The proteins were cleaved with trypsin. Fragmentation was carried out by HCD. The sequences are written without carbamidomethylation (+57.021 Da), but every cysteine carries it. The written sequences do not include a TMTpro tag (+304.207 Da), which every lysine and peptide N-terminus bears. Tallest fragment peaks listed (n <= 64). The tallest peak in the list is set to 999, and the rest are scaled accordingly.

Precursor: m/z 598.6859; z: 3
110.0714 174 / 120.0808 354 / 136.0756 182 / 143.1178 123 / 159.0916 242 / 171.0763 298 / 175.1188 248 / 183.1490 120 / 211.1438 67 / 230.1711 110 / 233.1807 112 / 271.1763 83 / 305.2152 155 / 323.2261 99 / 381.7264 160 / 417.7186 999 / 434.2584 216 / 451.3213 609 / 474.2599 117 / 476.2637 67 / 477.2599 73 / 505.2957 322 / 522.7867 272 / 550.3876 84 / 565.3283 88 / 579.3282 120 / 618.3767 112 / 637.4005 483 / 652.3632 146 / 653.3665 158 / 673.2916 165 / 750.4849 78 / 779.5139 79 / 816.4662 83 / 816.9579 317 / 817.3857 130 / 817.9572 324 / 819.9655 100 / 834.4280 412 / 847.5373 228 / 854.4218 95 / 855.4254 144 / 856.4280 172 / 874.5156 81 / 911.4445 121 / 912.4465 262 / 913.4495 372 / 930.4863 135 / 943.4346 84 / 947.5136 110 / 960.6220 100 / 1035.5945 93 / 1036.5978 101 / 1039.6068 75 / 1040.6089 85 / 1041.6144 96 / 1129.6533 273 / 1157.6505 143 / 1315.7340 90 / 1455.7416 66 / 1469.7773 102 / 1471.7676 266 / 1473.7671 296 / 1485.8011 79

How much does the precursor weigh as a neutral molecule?
1793.036 Da, from (m/z − 1.00728) × 3.

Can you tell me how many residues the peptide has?
9 residues.

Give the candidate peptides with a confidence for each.
EREDLPIWK
ID confidence: almost certain, 99%

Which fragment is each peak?
immonium W	159.0916
tag ion	305.2152
b4++	417.7186
b1	434.2584
y1	451.3213
b5++	474.2599
b6++	522.7867
b7++	579.3282
y2	637.4005
y3	750.4849
b4	834.4280
y4	847.5373
b5-NH3	930.4863
b5	947.5136
y5	960.6220
a7	1129.6533
b7	1157.6505

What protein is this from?
Putative pre-mRNA-splicing factor ATP-dependent RNA helicase DHX32 (DHX32, Q7L7V1), residues 58 to 66.

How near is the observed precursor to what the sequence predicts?
The calculated m/z comes out at 598.6850, for an error of +1.5 ppm.

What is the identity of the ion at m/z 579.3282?
At m/z 579.3282 the ion is b7++, which denotes the first 7 residues (EREDLPI), charge 2+.